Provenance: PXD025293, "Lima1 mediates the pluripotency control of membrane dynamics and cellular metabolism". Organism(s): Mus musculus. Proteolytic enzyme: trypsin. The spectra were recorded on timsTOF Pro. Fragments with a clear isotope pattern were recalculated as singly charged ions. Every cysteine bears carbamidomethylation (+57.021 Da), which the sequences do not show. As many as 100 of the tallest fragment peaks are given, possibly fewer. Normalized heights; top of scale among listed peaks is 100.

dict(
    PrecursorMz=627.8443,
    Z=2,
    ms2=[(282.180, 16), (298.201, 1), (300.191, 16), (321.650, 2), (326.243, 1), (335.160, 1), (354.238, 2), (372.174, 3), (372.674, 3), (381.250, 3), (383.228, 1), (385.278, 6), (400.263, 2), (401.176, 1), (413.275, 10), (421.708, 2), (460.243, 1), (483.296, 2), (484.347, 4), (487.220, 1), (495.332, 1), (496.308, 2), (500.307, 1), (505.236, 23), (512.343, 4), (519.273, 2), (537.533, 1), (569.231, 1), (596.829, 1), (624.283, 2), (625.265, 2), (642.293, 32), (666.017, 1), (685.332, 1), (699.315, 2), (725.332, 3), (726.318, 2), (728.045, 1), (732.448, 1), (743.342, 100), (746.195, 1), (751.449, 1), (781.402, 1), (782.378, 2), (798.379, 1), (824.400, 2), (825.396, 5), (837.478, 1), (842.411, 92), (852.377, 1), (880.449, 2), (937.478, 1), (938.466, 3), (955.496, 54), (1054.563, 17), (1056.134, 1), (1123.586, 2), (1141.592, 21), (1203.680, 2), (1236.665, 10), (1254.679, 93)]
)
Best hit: LSVIVTHSNER, probability 0.99
Mods: none
Elemental formula: C53H91N17O18
Calculated mass: 1253.6728 Da
Precursor error: +1.0 ppm
Cleavages seen: 8 of 10
Protein: BAG family molecular chaperone regulator 1 (Bag1, Q60739)
Species: Mus musculus
Order not shown by the fragments: N9-R11
Fragment annotation: 743.342 -> y_6, 1254.679 -> precursor, 842.411 -> y_7, 955.496 -> y_8, 642.293 -> y_5, 505.236 -> y_4, 1141.592 -> y_10, 1054.563 -> y_9, 282.180 -> b_3-H2O, 300.191 -> b_3, 413.275 -> b_4, 385.278 -> a_4, 512.343 -> b_5, 484.347 -> a_5, 938.466 -> y_8-NH3, 725.332 -> y_6-H2O, 372.174 -> y_6^2+, 321.650 -> y_5^2+, 624.283 -> y_5-H2O, 625.265 -> y_5-NH3, 1123.586 -> y_10-H2O, 726.318 -> y_6-NH3, 824.400 -> y_7-H2O, 519.273 -> y_9-NH3^2+, 421.708 -> y_7^2+, 937.478 -> y_8-H2O, 487.220 -> y_4-H2O, 837.478 -> b_8, 401.176 -> y_3-NH3